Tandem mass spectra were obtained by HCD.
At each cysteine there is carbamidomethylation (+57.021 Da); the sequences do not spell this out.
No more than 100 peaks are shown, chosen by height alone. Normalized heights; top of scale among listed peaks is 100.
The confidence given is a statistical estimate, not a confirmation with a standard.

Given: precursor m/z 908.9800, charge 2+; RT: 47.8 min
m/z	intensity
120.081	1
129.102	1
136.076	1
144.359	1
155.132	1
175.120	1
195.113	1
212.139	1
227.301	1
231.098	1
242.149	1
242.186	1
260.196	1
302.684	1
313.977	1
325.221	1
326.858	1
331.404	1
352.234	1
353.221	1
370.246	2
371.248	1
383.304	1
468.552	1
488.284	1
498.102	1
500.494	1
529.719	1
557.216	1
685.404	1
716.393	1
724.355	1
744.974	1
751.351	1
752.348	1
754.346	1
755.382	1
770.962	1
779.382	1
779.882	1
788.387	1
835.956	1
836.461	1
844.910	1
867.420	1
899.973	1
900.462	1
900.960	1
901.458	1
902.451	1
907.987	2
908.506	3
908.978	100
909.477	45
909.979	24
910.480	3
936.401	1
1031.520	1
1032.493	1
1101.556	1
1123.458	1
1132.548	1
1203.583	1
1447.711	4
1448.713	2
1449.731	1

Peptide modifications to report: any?
No, none.

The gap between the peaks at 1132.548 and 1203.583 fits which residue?
Here the gap is 71.035, a match for alanine (A) with its residue mass of 71.037.

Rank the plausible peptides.
KLQPFATEADVEEALR
Match confidence: firm

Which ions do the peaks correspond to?
  908.978 prec++
  909.477 prec++ iso1
  909.979 prec++ iso2
  1447.711 y(13)
  910.480 prec++ iso3
  370.246 b(3)
  1448.713 y(13) iso1
  900.462 prec-NH3++
  900.960 prec-NH3++ iso1
  1132.548 y(10)
  724.355 y(13)++
  901.458 prec-NH3++ iso2
  716.393 y(6)
  788.387 y(14)++
  352.234 b(3)-H2O
  899.973 prec-H2O++
  779.382 y(14)-H2O++
  231.098 int(TE)
  685.404 b(6)
  1203.583 y(11)
  1101.556 b(10)
  779.882 y(14)-H2O++ iso1
  175.120 y(1)
  488.284 y(4)
  242.149 int(LQ)
  353.221 b(3)-NH3
  371.248 b(3) iso1
  242.186 b(2)
  120.081 immonium F

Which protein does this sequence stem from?
DNA replication licensing factor MCM5 (MCM5, P33992), residues 627 to 642.

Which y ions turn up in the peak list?
y1, y4, y6, y10, y11, y13 and y14.